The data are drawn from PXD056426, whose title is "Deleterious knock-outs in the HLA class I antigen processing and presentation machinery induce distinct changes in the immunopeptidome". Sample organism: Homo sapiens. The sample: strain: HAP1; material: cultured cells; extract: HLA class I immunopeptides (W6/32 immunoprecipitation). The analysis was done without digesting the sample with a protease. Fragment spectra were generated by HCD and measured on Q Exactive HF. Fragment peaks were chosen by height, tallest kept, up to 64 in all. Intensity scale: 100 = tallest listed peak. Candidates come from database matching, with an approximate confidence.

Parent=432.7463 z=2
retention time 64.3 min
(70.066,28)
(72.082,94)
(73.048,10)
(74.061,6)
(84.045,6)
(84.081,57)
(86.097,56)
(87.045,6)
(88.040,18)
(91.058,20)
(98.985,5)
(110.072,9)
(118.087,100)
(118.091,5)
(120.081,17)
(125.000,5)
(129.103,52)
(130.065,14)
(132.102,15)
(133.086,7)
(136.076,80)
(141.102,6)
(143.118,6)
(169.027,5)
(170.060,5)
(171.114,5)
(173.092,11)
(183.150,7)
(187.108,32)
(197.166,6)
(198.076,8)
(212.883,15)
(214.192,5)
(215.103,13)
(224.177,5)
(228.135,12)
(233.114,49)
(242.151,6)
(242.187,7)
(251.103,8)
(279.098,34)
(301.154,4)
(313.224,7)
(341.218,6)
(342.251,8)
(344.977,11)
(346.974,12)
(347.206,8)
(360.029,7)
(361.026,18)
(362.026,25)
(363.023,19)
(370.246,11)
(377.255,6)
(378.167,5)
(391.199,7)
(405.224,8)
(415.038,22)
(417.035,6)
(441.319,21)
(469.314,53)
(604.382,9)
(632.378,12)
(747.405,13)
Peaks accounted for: 118.087 y1, 72.082 Imm-V, 136.076 Imm-Y, 84.081 Imm-K-17, 86.097 Imm-L/I, 469.314 b5, 233.114 y2, 279.098 int. YD, 441.319 a5, 88.040 Imm-D, 747.405 b7, 215.103 y2-18, 632.378 b6, 228.135 int. GAV, 370.246 b4, 604.382 a6, 251.103 int. YD-28, 342.251 a4, 242.187 b2, 391.199 int. GAVY, 143.118 int. LG-28, 242.151 int. LGA, 341.218 int. LGAV, 378.167 y3-18, 224.177 b2-18, 171.114 int. LG, 214.192 a2
Peptide matches: {"KLGAVYDV": "near certain"}
PTMs: none; Monoisotopic mass: 863.4753 Da; Intensity explained: 61%; Bond coverage: 5 of 7; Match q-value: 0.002; From protein: Leucine-rich PPR motif-containing protein, mitochondrial (LRPPRC, P42704); Measured neutral mass: 863.478 Da; Order not fixed by the main ion series: K1-L2, G3-A4